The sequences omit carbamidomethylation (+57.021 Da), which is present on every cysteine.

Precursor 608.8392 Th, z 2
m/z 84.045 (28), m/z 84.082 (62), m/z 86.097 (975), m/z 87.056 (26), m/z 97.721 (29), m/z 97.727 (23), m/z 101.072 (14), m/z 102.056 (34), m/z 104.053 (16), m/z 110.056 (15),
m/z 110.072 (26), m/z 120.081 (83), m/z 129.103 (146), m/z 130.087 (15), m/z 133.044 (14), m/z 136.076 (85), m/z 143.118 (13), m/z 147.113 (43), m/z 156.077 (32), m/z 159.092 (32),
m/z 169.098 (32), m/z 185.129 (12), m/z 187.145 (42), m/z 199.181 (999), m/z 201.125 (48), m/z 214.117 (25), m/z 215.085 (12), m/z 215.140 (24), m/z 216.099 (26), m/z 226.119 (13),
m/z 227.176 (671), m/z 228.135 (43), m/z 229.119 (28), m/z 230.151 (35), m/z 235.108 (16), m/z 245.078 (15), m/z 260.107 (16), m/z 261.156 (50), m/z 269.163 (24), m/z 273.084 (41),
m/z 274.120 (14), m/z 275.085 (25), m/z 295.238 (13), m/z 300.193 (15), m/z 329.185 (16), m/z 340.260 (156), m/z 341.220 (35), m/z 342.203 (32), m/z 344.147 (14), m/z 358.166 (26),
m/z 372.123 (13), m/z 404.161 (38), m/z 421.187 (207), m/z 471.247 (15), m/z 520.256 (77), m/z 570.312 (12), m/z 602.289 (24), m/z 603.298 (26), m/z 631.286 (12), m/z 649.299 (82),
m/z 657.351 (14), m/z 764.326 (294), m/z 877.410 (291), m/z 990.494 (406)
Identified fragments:
147.113: y1 +K
261.156: y2 +N
421.187: y3 +C
520.256: y4 +V
649.299: y5 +E
764.326: y6 +D
877.410: y7 +L
990.494: y8 +L
227.176: b2 +LI
340.260: b3 +L
129.103: y1-H2O
130.087: y1-NH3
404.161: y3-NH3
631.286: y5-H2O
199.181: a2
201.125: LD-CO internal
229.119: LD internal
245.078: DE internal
260.107: VC internal
342.203: LLD internal
344.147: DEV internal
471.247: LLDE internal
84.045: imm(E-H2O)
84.082: imm(K-NH3)
86.097: imm(L/I)
87.056: imm(N)
102.056: imm(E)
133.044: imm(C(cam))
Peptide: LILLDEVCNK (0.99)
Mods: only the fixed ones
Chemical formula: C53H93N13O17S
Precursor mass error: +8.7 ppm
Cleavages seen: 8 of 9
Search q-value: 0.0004
Species: Nematostella vectensis
Specificity: one end was not made by the enzyme
Order taken from the database: none

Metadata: organism=Nematostella vectensis. The study asks how abiotic stress affects venom (toxin) production in the sea anemone Nematostella vectensis from populations along a latitudinal cline. For proteomics, female polyps from a Massachusetts and a North Carolina population were exposed to a combined stress (heat, salinity, UV) or kept at control conditions, and their proteomes were compared by label-free quantification, with control and stress samples run in pairs and technical triplicates. Three female polyps per tube frozen in liquid nitrogen, lysed in 8 M urea/400 mM ammonium bicarbonate, centrifuged, BCA assay; 10 µg protein analysed by LC-MS/MS on Q Exactive Plus, label-free quantification, technical triplicates. Conditions of this sample: material: whole polyps (3 females pooled); strain: North Carolina population; treatment: control (20 °C, normal conditions). Proteins were subjected to digestion with trypsin. Note that fragmentation was by HCD.